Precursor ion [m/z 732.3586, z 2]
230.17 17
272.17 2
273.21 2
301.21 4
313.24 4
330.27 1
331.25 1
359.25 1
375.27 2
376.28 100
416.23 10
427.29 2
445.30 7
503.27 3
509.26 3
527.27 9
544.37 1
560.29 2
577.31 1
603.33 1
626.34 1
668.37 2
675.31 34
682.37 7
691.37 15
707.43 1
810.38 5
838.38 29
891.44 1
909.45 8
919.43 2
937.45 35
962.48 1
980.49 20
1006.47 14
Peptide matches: {"[TMT6plex]-ADSGDYVC[Trioxidation]K[TMT6plex]": 0.90}
Monoisotopic mass: 1462.7016 Da | Intensity explained: 76% | Backbone bonds with an ion: 8 of 8 | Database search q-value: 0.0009 | Taxon: Mus musculus | Neutral mass: 1462.703 Da
Peaks accounted for: {"tag ion": 230.17, "a1": 273.21, "b1": 301.21, "y1-17": 359.25, "y1": 376.28, "b2": 416.23, "b3": 503.27, "y2-18": 509.26, "y2": 527.27, "b4": 560.29, "y3": 626.34, "b5": 675.31, "a6": 810.38, "b6": 838.38, "a7": 909.45, "b7-18": 919.43, "b7": 937.45}

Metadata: The biological source of the sample is Mus musculus. Tissue proteins extracted, trypsin digested, TMT 10-plex labeled and pooled; acetyl-lysine immunoaffinity enrichment, then TiO2 phosphopeptide enrichment of flow-through; 2D nanoLC-MS/MS on Dionex UltiMate 3000 with Orbitrap Fusion Lumos, MS2 quantification. Experimental condition: strain: C57BL/6J; material: quadriceps muscle; extract: TiO2 phosphopeptide enrichment (acetyl-lysine flow-through); sex: male; mixed groups: young, aged, aged + Corylin, pooled reference. The digestion used trypsin. The data come from Orbitrap Fusion Lumos.